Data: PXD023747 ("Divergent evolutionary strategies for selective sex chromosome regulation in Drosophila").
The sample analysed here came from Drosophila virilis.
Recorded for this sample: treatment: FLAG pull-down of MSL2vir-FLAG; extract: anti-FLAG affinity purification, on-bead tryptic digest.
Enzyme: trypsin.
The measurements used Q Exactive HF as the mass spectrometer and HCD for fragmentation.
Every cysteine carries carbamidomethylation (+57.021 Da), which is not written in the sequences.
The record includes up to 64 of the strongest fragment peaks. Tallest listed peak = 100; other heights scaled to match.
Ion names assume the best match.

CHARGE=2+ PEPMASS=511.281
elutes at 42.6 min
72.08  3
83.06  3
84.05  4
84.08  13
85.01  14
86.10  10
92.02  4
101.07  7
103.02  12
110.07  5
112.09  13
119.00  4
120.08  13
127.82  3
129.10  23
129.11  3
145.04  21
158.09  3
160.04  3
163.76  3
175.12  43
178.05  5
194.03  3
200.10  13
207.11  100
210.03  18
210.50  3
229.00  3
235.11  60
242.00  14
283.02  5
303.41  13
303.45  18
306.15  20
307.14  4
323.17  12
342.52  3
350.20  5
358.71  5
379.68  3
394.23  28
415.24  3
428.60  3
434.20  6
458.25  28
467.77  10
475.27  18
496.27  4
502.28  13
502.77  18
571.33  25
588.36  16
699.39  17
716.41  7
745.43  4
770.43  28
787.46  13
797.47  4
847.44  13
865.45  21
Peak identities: 84.05 -> Q-NH3 immonium, 86.10 -> L/I immonium, 101.07 -> Q immonium, 112.09 -> R-NH3 immonium, 120.08 -> F immonium, 129.11 -> R immonium, 158.09 -> y1-NH3, 175.12 -> y1, 200.10 -> AQ internal, 207.11 -> a2, 235.11 -> b2, 306.15 -> b3, 350.20 -> y6-NH3++, 358.71 -> y6++, 394.23 -> y7++, 434.20 -> b4, 458.25 -> y4-NH3, 467.77 -> y8++, 475.27 -> y4, 502.28 -> precursor-H2O++, 502.77 -> precursor-NH3++, 571.33 -> y5-NH3, 588.36 -> y5, 699.39 -> y6-NH3, 716.41 -> y6, 770.43 -> y7-NH3, 787.46 -> y7, 847.44 -> b8
Putative peptide: SFAQISGRR (prob. 0.99)
Elemental formula: C43H72N16O13; Intensity explained: 68%; Bonds covered: 6 of 8; Protein: Uncharacterized protein, isoform A (Dvir\GJ14541, B4MC03); Position in protein: 327-335; Taxon: Drosophila virilis; Precursor neutral mass: 1020.547 Da